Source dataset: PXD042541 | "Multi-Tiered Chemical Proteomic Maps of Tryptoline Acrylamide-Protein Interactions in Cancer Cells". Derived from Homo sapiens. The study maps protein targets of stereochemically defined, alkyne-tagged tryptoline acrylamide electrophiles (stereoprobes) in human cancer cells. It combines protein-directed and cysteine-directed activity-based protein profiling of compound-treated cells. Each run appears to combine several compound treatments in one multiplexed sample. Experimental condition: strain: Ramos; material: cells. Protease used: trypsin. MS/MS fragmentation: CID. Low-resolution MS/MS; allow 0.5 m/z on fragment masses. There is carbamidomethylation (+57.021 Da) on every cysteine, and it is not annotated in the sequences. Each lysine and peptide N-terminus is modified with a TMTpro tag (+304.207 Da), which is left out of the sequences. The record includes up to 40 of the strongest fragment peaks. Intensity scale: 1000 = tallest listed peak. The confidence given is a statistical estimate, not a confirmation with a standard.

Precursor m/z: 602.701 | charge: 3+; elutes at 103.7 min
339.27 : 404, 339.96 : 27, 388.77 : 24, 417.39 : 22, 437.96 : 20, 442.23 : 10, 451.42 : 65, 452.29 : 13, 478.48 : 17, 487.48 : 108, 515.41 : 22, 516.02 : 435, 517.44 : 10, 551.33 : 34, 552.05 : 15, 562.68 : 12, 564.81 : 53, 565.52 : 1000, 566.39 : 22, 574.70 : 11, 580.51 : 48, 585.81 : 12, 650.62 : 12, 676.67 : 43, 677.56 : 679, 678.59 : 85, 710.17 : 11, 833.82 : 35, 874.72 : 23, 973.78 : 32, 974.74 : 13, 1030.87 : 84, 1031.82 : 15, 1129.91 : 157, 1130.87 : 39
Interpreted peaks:
* 451.42 = y1
* 580.51 = y2
* 677.56 = y3
* 339.27 = y3^2
* 833.82 = y5
* 417.39 = y5^2
* 1031.82 = y7
* 874.72 = b5
* 437.96 = b5^2
* 973.78 = b6
* 487.48 = b6^2
* 1030.87 = b7
* 516.02 = b7^2
* 1129.91 = b8
* 565.52 = b8^2
* 452.29 = y1 13C
* 974.74 = b6 13C
* 1130.87 = b8 13C
Sequences that fit:
#1 ILEDVVGVPEK	99%
PTMs: only the fixed ones | Formula: C70[13C]14H142N14[15N]4O24 | Monoisotopic mass: 1805.0795 Da | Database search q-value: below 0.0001 | Protein: Targeting protein for Xklp2 (TPX2, Q9ULW0) | Position in protein: 466-476 | Protein's organism: Homo sapiens | Neutral mass: 1805.081 Da | Order taken from the database: I1-D4